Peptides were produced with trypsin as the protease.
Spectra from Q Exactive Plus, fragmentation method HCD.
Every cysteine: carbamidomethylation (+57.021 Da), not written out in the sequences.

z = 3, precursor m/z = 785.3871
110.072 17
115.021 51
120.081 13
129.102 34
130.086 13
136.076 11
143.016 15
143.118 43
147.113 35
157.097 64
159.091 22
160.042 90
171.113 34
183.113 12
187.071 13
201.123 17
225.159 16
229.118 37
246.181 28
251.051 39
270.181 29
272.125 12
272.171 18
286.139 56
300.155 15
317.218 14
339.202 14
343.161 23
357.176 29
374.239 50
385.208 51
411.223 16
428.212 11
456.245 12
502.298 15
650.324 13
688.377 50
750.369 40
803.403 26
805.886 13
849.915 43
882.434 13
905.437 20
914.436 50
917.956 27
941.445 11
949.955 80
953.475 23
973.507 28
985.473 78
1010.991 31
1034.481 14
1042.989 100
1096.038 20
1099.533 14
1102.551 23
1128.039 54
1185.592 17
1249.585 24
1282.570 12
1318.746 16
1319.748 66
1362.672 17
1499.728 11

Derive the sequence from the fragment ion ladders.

Precursor m/z 785.3871 at 3+ works out to 2353.139 Da neutral mass.

y ions read from the C-terminal end; the starting point is water plus a proton (19.018):
y1 147.113: +128.095 = K
y2 246.181: +99.068 = V
y3 317.218: +71.037 = A
y4 374.239: +57.021 = G
y5 502.298: +128.059 = Q
y6 688.377: +186.079 = W
y7 803.403: +115.026 = D
y9 973.507: +170.104 = maybe A + V, or G + L/I; order not shown
y10 1102.551: +129.044 = E
y11 1249.585: +147.034 = M(+15.99)
y12 1362.672: +113.087 = L/I
y13 1499.728: +137.056 = H
MH+ exceeds the last y ion by 854.42, corresponding to a gap, not read here

The b series goes from the N-terminus, and its starting value is a proton (1.007):
b? 157.097: +156.090 = maybe R, or G + V; order not shown
b? 270.181: +113.084 = L/I
b? 385.208: +115.027 = D
b? 456.245: +71.037 = A

Joining the ladders at b 456.245 and y 1499.728: 399.18 = a gap, not read here

Putting the steps together: <gap 156.090>LDA<gap 399.18>HLM[Oxidation]E<gap 170.104>DWQGAVK. This is not a full sequence. L = Leu or Ile.

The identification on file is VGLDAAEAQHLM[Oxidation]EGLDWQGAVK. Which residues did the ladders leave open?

156.090: VG, 156.090 by calculation
399.18: AEAQ, 399.175 by calculation
170.104: GL, 170.106 by calculation
Peptide mass: 2353.137 Da (calculated).

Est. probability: 99%
Marked peaks:
110.072,immonium H
129.102,a2
130.086,y1-NH3
143.118,int GL-CO
147.113,y1
157.097,b2
159.091,immonium W
171.113,int GL
187.071,int DA
201.123,int LD-CO
229.118,int LD
246.181,y2
270.181,b3
272.125,int AAE
286.139,int GLD
300.155,int LDA
317.218,y3
343.161,int AAEA
357.176,int GLDA
374.239,y4
385.208,b4
456.245,b5
502.298,y5
688.377,y6
750.369,y13++
803.403,y7
805.886,y14-NH3++
849.915,y15++
882.434,y16-CH4SO++
905.437,y16-H2O++
914.436,y16++
917.956,y17-CH4SO++
941.445,y17-NH3++
949.955,y17++
953.475,y18-CH4SO++
973.507,y9
985.473,y18++
1010.991,y19-CH4SO++
1034.481,y19-NH3++
1042.989,y19++
1096.038,y21-CH4SO++
1099.533,y20++
1102.551,y10
1128.039,y21++
1185.592,y11-CH4SO
1249.585,y11
1362.672,y12
1499.728,y13